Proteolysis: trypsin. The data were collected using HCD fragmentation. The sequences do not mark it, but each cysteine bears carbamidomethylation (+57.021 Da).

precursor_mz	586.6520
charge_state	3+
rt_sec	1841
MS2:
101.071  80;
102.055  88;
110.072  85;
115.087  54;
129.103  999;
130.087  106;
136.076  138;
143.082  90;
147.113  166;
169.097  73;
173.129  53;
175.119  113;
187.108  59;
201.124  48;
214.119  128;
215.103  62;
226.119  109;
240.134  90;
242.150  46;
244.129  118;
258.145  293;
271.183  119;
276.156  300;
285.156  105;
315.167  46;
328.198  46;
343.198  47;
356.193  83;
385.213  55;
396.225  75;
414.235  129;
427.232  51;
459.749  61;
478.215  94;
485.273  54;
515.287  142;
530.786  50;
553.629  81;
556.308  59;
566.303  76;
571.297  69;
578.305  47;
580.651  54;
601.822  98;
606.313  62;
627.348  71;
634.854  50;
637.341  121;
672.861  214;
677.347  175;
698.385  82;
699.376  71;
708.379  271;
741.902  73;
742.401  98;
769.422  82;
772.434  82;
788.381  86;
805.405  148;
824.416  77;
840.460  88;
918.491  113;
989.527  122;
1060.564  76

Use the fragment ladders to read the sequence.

The precursor sits at m/z 586.6520 with charge 3+, so the neutral mass is 1756.934 Da.

y ladder as read from the C-terminus, with water plus a proton (19.018) as the base:
y1 147.113: +128.095 = K
y2 276.156: +129.043 = E
y4 478.215: +202.059 = a gap that could be A + M, or D + S
y5 606.313: +128.098 = K
y6 677.347: +71.034 = A
y7 805.405: +128.058 = Q
y8 918.491: +113.086 = L/I
y9 989.527: +71.036 = A
y10 1060.564: +71.037 = A
From: last y ion; to: whole peptide (MH+); difference: 697.38 = unidentified residues

From the N-terminus, the b series, with one proton (1.007) as its origin:
b2 215.103: +214.096 = a gap that could be D + V
b3 343.198: +128.095 = K
b4 414.235: +71.037 = A
b5 485.273: +71.038 = A
b6 556.308: +71.035 = A
b7 627.348: +71.040 = A
b8 698.385: +71.037 = A
b9 769.422: +71.037 = A
b10 840.460: +71.038 = A

What the steps support is {214.096}KAAAAAAALQAK{202.059}EK; they leave the rest open. Mass does not tell L from I, so L stands for either.

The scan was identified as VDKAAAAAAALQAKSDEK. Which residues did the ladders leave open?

The gap of 214.096 is VD, calculated 214.095.
The gap of 202.059 is SD, calculated 202.059.
Whole peptide: calculated 1756.932 Da, measured 1756.934.

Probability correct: 0.99
Annotation:
101.071  immonium Q
102.055  immonium E
115.087  internal-AA-CO
129.103  y1-H2O
130.087  y1-NH3
143.082  internal-AA
147.113  y1
187.108  a2
214.119  internal-AAA
215.103  b2
242.150  internal-LQ
244.129  internal-DK
258.145  y2-H2O
276.156  y2
285.156  internal-AAAA
315.167  internal-DKA
328.198  internal-QAK
343.198  b3
385.213  b9^2+
396.225  b4-H2O
414.235  b4
459.749  y8^2+
478.215  y4
485.273  b5
515.287  y16^3+
530.786  y10^2+
553.629  y17^3+
556.308  b6
566.303  y11^2+
580.651  parent-H2O^3+
601.822  y12^2+
606.313  y5
627.348  b7
637.341  y13^2+
672.861  y14^2+
677.347  y6
698.385  b8
699.376  y15-H2O^2+
708.379  y15^2+
741.902  b16^2+
742.401  b16^2+ 13C
769.422  b9
772.434  y16^2+
788.381  y7-NH3
805.405  y7
840.460  b10
918.491  y8
989.527  y9
1060.564  y10